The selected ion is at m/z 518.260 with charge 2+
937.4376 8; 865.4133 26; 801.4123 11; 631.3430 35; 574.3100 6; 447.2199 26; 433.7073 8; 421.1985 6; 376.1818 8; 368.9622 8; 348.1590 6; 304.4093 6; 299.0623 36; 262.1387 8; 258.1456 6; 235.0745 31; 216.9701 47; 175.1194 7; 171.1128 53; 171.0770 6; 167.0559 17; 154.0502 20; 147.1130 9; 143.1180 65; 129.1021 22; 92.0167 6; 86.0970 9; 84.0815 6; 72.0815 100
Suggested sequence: VASM(ox)IAANDK
P(correct): 0.99
Other candidates: none
Modifications: oxidation on M4 | Chemical formula: C42H74N12O16S | Monoisotopic mass: 1034.5066 Da | Intensity explained: 70% | Bond coverage: 7 of 9 | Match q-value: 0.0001 | From protein: Uncharacterized protein (THAPSDRAFT_22483, B8C0M3) | Neutral mass: 1034.505 Da | Order not shown by the fragments: V1-A2, I5-A6
Peak labels: {"immonium V": 72.0815, "immonium K-NH3": 84.0815, "immonium L/I": 86.0970, "y(1)-H2O": 129.1021, "a(2)": 143.1180, "y(1)": 147.1130, "b(2)": 171.1128, "int(SM(ox))": 235.0745, "b(3)": 258.1456, "y(2)": 262.1387, "int(SM(ox)I)": 348.1590, "y(3)": 376.1818, "y(4)": 447.2199, "y(6)": 631.3430, "y(8)-CH4SO": 801.4123, "y(8)": 865.4133}

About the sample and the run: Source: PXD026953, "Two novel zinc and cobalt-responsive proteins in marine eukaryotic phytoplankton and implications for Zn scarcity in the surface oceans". Log-phase biomass pooled from duplicate cultures; SDS/HEPES lysis, DTT/iodoacetamide, magnetic bead (SP3-like) cleanup, overnight trypsin digestion; reverse-phase LC-MS/MS on a Q Exactive, technical triplicate injections, spectral counting. Recorded for this sample: organism: Thalassiosira pseudonana; strain: CCMP1335; material: whole cells; treatment: zinc added (no cobalt); time: log phase; medium: EDTA-buffered trace metal seawater medium. Proteolysis: trypsin. Acquired on Q Exactive.